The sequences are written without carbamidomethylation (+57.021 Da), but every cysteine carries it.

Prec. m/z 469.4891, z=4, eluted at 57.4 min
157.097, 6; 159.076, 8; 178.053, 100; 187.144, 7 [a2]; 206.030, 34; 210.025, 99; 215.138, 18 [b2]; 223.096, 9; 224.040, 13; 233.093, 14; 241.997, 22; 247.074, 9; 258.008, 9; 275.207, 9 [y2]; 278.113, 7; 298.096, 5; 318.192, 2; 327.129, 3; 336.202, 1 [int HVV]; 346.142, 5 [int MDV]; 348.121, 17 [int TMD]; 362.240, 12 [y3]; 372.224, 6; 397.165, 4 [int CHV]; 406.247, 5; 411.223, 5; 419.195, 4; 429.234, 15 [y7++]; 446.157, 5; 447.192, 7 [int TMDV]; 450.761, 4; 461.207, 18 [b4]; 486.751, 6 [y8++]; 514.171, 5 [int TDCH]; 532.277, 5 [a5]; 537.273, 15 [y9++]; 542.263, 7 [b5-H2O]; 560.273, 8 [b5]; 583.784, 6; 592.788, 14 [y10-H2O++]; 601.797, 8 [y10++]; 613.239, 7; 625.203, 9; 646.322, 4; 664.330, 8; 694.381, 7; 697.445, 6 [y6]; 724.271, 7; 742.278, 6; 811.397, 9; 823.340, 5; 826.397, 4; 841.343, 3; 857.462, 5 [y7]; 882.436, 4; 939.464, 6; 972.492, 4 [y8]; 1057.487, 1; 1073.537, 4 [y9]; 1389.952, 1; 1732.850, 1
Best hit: LTMDVLETDCHVVSKK
Assignment confidence: 99%
Other possibilities: none in contention
Modified residues: only the fixed ones
Molecular formula: C79H135N21O27S2
Theoretical neutral mass: 1873.9278 Da
Share of listed intensity explained: 30%
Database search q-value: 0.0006
Protein: Fetuin B (fetub, A0A1S3KK24)
Organism: Salmo salar
Measured neutral mass: 1873.927 Da

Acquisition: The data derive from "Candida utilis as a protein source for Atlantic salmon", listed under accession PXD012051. Source species: Salmo salar. Recorded for this sample: material: blood plasma. Digestion protease: trypsin. MS instrument: Q Exactive.